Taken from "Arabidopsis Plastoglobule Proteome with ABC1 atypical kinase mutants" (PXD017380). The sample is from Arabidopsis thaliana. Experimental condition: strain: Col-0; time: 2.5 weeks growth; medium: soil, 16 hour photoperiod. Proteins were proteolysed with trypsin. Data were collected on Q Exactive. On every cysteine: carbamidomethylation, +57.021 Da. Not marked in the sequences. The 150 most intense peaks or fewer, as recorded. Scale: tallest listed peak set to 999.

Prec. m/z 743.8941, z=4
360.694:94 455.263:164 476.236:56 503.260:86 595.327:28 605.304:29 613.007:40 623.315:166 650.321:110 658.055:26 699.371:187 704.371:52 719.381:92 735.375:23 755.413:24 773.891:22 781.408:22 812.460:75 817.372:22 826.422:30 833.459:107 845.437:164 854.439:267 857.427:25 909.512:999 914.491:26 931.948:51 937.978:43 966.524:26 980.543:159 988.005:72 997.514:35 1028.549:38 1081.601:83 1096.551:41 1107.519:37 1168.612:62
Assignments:
909.512,y7
854.439,b15^2+
699.371,y5
623.315,b5
455.263,y7^2+
845.437,b15-H2O^2+
980.543,b8
650.321,int. PIYEF
833.459,b7
360.694,b6^2+
719.381,b12^2+
1081.601,y9
812.460,y6
988.005,b18-H2O^2+
1168.612,y10
937.978,b17-NH3^2+
605.304,b5-H2O
595.327,a5
Matches:
#1 FKAEFPIFDKVDVNGPSTAPIYEFLK (0.90)
Mods: none; Theoretical neutral mass: 2971.5371 Da; Error: +3.4 ppm; Share of listed intensity explained: 81%; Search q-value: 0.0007; Precursor neutral mass: 2971.547 Da; Order taken from the database: F1-F5, D9-D12, V13-G15, T18-A19, Y22-K26